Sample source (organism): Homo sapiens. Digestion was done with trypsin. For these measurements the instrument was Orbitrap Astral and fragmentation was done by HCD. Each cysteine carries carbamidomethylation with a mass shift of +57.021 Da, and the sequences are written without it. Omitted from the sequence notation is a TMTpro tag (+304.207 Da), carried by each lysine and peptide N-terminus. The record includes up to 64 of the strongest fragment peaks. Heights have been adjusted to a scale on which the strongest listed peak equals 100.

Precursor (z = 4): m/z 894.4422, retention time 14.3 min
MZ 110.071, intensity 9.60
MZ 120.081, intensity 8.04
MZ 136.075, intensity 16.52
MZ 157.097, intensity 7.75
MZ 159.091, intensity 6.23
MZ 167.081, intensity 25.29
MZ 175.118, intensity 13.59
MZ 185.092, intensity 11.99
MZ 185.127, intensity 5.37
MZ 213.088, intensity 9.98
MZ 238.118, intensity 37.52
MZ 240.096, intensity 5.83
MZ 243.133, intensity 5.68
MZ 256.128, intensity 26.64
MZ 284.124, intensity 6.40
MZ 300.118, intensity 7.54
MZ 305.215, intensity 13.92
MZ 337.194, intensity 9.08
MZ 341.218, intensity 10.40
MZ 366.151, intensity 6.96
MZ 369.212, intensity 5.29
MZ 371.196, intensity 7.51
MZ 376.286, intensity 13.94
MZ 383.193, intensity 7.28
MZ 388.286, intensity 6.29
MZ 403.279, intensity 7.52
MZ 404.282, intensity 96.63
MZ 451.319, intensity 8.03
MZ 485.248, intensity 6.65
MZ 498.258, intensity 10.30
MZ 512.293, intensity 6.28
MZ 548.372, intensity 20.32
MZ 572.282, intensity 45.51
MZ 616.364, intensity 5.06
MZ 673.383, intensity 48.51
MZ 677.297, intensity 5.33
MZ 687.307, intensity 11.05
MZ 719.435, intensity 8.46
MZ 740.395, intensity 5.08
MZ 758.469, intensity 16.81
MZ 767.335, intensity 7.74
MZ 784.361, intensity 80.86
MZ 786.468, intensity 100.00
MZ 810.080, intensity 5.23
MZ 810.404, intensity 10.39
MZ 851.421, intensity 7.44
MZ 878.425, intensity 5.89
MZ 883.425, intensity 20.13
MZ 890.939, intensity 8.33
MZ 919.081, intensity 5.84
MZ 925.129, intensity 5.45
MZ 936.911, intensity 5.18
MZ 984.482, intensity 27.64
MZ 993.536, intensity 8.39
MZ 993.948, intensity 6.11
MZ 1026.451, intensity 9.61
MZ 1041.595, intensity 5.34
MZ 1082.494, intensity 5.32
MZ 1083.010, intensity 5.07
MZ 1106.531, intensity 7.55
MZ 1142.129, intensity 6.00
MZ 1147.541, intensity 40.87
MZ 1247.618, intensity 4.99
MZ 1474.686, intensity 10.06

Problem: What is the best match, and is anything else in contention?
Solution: VPDGLPSALEQLYM[Oxidation]EHNNVYTVPDSYFR
Estimated confidence: confident

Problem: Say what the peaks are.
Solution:
- imm(H), 110.07
- imm(F), 120.08
- imm(Y), 136.08
- int(PS-CO), 157.10
- int(PS-H2O), 167.08
- y(1)+, 175.12
- int(PS), 185.09
- int(AL), 185.13
- int(PD), 213.09
- int(PSA-H2O), 238.12
- y(3)++, 243.13
- int(PSA), 256.13
- int(PDS), 300.12
- tag ion, 305.22
- int(HNN), 366.15
- int(LPSA), 369.21
- a(1)+, 376.29
- int(PDGL), 383.19
- b(1)+, 404.28
- y(3)+, 485.25
- int(PSALE), 498.26
- y(4)+, 572.28
- b(3)+, 616.36
- b(4)+, 673.38
- y(5)+, 687.31
- a(5)+, 758.47
- y(6)-NH3+, 767.34
- y(6)+, 784.36
- b(5)+, 786.47
- y(7)+, 883.43
- y(8)+, 984.48
- b(8)+, 1041.60
- y(17)++, 1082.49
- y(9)+, 1147.54
- y(12)+, 1474.69

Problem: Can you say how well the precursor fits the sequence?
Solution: Referenced to the computed m/z of 894.4425, the error is -0.4 ppm.

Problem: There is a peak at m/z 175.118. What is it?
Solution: The identity of the m/z 175.118 peak is y(1)+: the last residue (R), charge 1+.

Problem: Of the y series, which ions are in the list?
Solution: y1, y3, y4, y5, y6, y7, y8, y9, y12 and y17.